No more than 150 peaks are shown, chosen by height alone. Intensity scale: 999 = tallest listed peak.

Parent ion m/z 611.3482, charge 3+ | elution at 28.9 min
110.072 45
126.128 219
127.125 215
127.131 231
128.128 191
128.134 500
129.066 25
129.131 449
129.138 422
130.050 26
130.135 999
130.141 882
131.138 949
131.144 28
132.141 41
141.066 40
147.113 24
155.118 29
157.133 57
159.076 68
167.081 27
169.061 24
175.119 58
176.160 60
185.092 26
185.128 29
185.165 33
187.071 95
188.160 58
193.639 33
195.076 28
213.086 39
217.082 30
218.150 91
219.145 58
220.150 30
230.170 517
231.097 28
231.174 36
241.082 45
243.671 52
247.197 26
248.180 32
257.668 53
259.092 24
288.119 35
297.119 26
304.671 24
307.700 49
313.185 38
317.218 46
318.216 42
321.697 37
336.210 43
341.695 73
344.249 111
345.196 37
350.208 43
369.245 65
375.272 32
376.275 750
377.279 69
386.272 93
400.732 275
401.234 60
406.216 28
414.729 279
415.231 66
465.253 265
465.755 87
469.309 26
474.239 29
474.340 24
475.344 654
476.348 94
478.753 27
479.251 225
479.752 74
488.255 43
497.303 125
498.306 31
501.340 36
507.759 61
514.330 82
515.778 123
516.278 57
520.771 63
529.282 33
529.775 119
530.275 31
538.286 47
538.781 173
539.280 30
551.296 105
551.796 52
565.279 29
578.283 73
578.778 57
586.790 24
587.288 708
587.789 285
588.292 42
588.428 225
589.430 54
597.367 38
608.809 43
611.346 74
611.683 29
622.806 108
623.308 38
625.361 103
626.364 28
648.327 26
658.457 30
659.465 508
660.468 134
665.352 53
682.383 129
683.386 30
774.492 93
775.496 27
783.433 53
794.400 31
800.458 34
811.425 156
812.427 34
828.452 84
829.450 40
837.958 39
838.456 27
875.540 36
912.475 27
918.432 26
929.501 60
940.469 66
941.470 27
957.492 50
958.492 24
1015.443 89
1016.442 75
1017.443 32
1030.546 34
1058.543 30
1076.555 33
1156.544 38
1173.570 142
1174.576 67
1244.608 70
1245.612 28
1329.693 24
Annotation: 376.275 is y1; 475.344 is y2; 588.428 is y3; 659.465 is y4; 774.492 is y5; 875.540 is y6; 386.272 is b1; 193.639 is b1++; 514.330 is b2; 257.668 is b2++; 321.697 is b3++; 350.208 is b4++; 828.452 is b5; 414.729 is b5++; 957.492 is b6; 479.251 is b6++; 1058.543 is b7; 529.775 is b7++; 1173.570 is b8; 587.288 is b8++; 1244.608 is b9; 622.806 is b9++; 497.303 is b2-NH3; 625.361 is b3-NH3; 313.185 is b3-NH3++; 682.383 is b4-NH3; 341.695 is b4-NH3++; 811.425 is b5-NH3; 406.216 is b5-NH3++; 940.469 is b6-NH3; 520.771 is b7-H2O++; 1156.544 is b8-NH3; 578.283 is b8-H2O++; 578.778 is b8-NH3++; 800.458 is a5; 929.501 is a6; 1030.546 is a7; 611.346 is precursor+++; 157.133 is AI-CO internal; 159.076 is GE-CO internal; 169.061 is GE-H2O internal; 185.128 is AI internal; 187.071 is GE internal; 213.086 is ET-H2O internal; 217.082 is TD internal; 231.097 is ET internal; 241.082 is EE-H2O internal; 259.092 is EE internal; 288.119 is TDA internal; 230.170 is whole tag; 126.128 is reporter ion; 127.125 is reporter ion; 127.131 is reporter ion; 128.128 is reporter ion; 128.134 is reporter ion; 129.131 is reporter ion; 129.138 is reporter ion; 130.135 is reporter ion; 130.141 is reporter ion; 131.138 is reporter ion; 131.144 is reporter ion; 132.141 is reporter ion M+1; 231.174 is whole tag M+1; 377.279 is y1 M+1; 415.231 is b5++ M+1; 476.348 is y2 M+1; 479.752 is b6++ M+1; 498.306 is b2-NH3 M+1; 530.275 is b7++ M+1; 587.789 is b8++ M+1; 588.292 is b8++ M+2; 589.430 is y3 M+1; 611.683 is precursor+++ M+1; 623.308 is b9++ M+1; 626.364 is b3-NH3 M+1; 660.468 is y4 M+1; 683.386 is b4-NH3 M+1; 775.496 is y5 M+1; 812.427 is b5-NH3 M+1; 829.450 is b5 M+1; 941.470 is b6-NH3 M+1; 958.492 is b6 M+1; 1174.576 is b8 M+1; 1245.612 is b9 M+1
What it could be:
#1 (+229.16)-RQQGEETDAIVK(+229.16) | high
Calculated monoisotopic mass: 1831.0205 Da; Error: +1.2 ppm; Matched intensity: 79%; Backbone bonds with an ion: 11 of 11; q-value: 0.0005

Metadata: Organism: Lathyrus oleraceus subsp. oleraceus. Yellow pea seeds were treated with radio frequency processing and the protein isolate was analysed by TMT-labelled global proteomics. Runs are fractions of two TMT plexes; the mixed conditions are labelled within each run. Sample conditions: material: seed protein isolate. The peptides come from proteins digested with trypsin. Fragment spectra were generated by HCD and measured on Q Exactive.